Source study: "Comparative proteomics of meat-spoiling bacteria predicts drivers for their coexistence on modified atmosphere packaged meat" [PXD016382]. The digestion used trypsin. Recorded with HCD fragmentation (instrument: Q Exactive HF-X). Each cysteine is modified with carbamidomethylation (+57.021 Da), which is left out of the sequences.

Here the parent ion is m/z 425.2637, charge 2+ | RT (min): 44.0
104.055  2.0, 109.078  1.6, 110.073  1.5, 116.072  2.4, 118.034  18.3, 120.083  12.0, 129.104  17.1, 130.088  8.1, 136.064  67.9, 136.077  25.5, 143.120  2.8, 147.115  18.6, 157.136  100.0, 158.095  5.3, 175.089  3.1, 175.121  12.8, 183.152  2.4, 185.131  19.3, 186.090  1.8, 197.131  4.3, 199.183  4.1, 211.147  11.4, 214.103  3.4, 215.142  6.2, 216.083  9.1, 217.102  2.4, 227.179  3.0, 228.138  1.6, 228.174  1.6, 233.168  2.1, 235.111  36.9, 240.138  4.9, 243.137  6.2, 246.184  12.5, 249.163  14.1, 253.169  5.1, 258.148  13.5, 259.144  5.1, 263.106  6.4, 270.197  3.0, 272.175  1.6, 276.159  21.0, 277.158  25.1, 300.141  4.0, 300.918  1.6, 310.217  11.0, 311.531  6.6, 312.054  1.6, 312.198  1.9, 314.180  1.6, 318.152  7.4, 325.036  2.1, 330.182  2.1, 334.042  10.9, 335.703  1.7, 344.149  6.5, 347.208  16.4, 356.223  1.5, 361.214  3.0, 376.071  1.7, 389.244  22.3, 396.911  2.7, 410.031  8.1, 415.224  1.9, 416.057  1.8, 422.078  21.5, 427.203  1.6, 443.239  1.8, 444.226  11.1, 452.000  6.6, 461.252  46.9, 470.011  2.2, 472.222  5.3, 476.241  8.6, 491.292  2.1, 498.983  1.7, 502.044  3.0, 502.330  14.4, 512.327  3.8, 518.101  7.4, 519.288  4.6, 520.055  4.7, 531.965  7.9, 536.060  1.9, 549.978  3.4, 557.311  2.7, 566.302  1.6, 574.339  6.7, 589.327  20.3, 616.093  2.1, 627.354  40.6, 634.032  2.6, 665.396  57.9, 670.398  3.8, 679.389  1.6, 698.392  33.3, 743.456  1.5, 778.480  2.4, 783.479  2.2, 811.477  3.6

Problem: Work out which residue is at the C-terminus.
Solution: Lysine, i.e. K.

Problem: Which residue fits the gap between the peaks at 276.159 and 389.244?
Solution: Peak-to-peak difference 113.085; matches leucine or isoleucine (L/I), residue mass 113.084.

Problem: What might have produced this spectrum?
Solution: AIYLIEK, 0.99

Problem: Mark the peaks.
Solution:
129.104,y1-H2O
130.088,y1-NH3
136.077,imm. Y
147.115,y1
157.136,a2
185.131,b2
258.148,y2-H2O
276.159,y2
330.182,b3-H2O
356.223,internal LIE
389.244,y3
502.330,y4
519.288,internal YLIE
665.396,y5
778.480,y6
Probable second peptide in the scan: LRIEDALNATR (3+), giving y1 175.121, b2 270.197, y3 347.208, y4 461.252, b4 512.327, y5 574.339, b5 627.354, b6 698.392, b7 811.477